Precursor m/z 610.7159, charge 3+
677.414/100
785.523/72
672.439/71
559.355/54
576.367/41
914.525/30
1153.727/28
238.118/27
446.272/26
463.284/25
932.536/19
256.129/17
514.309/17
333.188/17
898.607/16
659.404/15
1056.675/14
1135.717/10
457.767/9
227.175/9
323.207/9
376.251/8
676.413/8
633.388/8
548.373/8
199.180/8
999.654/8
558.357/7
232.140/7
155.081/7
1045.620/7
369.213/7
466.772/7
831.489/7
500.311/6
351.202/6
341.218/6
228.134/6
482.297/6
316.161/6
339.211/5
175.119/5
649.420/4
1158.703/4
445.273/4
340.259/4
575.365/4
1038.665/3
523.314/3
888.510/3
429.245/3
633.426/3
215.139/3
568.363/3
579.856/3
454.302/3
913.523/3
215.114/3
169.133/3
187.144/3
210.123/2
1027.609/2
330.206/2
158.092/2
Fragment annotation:
175.119	y1
232.140	y2
333.188	y3
446.272	y4
559.355	y5
672.439	y6
785.523	y7
898.607	y8
999.654	y9
1056.675	y10
1153.727	y11
376.251	b1
463.284	b2
576.367	b3
677.414	b4
831.489	b6
932.536	b7
1045.620	b8
1158.703	b9
158.092	y1-NH3
215.114	y2-NH3
316.161	y3-NH3
429.245	y4-NH3
1038.665	y10-H2O
1135.717	y11-H2O
568.363	y11-H2O++
445.273	b2-H2O
558.357	b3-H2O
659.404	b4-H2O
914.525	b7-H2O
1027.609	b8-H2O
548.373	a3
649.420	a4
155.081	int(PG)
187.144	int(IT-CO)
199.180	int(IL-CO)
215.139	int(IT)
227.175	int(IL)
238.118	int(TPG-H2O)
256.129	int(TPG)
340.259	int(ILI)
369.213	int(ITPG)
482.297	int(PGTIL)
Best match: [TMTpro]-ASITPGTILIILTGR - secure
Modified residues: a TMTpro tag on the N-terminus | Monoisotopic mass: 1829.1311 Da | Share of listed intensity explained: 86% | Backbone bonds with an ion: 14 of 14 | Source protein: Large ribosomal subunit protein eL6 (RPL6, Q02878) | Position in protein: 142-156 | Neutral mass: 1829.126 Da | Order not fixed by the main ion series: none

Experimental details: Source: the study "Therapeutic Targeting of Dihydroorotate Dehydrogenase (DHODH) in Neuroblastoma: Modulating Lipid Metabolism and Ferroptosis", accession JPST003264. This sample is of Homo sapiens origin. The proteins underwent trypsin digestion. These are HCD spectra acquired on Orbitrap Fusion Lumos.